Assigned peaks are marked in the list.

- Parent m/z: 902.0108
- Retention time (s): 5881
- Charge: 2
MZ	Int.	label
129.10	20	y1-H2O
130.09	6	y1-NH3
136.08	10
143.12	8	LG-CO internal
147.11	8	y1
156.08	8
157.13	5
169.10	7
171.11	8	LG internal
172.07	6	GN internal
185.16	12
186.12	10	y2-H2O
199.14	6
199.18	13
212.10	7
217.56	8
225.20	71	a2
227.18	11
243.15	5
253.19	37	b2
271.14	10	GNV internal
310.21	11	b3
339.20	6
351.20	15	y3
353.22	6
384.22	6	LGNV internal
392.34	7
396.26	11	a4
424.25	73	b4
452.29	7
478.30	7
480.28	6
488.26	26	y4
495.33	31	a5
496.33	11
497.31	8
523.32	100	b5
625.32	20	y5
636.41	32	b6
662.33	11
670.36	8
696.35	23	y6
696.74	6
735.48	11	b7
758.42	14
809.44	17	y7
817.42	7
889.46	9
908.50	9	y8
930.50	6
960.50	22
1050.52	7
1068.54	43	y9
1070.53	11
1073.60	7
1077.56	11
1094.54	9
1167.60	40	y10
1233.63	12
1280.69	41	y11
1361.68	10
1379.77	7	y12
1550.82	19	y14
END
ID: [Delta:H(2)C(2)]-LLGNVLVC[Carbamidomethyl]VLAHHFGK, probable, 90%
Modified residues: an acetaldehyde adduct on the N-terminus and carbamidomethylation on C8
Calculated mass: 1802.0025 Da
Precursor error: +2.5 ppm
Matched intensity: 71%
Bond coverage: 13 of 15
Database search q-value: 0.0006
From protein: Hemoglobin subunit beta (HBB, P68871)
Organism: Homo sapiens
Stretches of unproven order: L1-L2, F14-G15

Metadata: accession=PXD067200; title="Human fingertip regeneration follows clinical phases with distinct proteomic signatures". The biological material was derived from Homo sapiens. Conditions of this sample: material: wound fluid; clinical group: fingertip amputation wound; treatment: silicone finger cap. Proteins were proteolysed with trypsin. Which instrument? Q Exactive HF.